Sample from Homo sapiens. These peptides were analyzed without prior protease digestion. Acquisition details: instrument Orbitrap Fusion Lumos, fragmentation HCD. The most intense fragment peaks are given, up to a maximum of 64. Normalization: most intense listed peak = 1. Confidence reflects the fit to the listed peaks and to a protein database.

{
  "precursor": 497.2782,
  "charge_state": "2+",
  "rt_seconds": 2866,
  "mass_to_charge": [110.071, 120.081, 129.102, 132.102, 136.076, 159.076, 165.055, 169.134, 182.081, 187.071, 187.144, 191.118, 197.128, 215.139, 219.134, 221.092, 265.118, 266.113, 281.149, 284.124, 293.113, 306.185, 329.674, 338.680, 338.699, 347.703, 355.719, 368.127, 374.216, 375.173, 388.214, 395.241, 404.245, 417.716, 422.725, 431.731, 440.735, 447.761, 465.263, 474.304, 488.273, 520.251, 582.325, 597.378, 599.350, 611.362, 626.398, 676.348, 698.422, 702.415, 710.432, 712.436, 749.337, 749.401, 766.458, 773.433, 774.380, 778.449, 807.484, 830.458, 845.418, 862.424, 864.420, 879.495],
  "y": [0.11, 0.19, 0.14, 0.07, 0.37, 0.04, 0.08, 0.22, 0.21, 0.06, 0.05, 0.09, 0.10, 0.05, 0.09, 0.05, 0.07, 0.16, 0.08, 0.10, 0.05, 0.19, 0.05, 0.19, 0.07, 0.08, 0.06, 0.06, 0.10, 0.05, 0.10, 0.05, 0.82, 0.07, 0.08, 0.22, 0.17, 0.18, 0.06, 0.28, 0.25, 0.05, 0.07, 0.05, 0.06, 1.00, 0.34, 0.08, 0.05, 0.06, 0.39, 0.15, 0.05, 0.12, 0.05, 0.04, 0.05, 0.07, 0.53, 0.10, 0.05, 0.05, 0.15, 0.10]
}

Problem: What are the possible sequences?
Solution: (+42.01)-GSPVHRVSL
Estimated probability: 0.99

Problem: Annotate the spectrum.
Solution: 110.071 is H immonium, 132.102 is y1, 159.076 is a2, 169.134 is PV-CO internal, 187.071 is b2, 197.128 is PV internal, 219.134 is y2, 266.113 is b3-H2O, 284.124 is b3, 306.185 is y5^2+, 329.674 is b6-H2O^2+, 338.680 is b6^2+, 355.719 is y6^2+, 388.214 is b7^2+, 395.241 is y7-H2O^2+, 404.245 is y7^2+, 422.725 is b8-H2O^2+, 431.731 is b8^2+, 447.761 is y8^2+, 474.304 is y4, 488.273 is parent-H2O^2+, 520.251 is b5, 611.362 is y5, 676.348 is b6, 710.432 is y6, 807.484 is y7

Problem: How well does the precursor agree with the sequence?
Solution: The mass error is +1.5 ppm, as the calculated m/z is 497.2774.

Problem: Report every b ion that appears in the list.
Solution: b2, b3, b5, b6, b7 and b8.

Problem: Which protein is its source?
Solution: Peroxisomal acyl-coenzyme A oxidase 2 (ACOX2, Q99424), residues 2 to 10.

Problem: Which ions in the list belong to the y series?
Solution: y1, y2, y4, y5, y6, y7 and y8.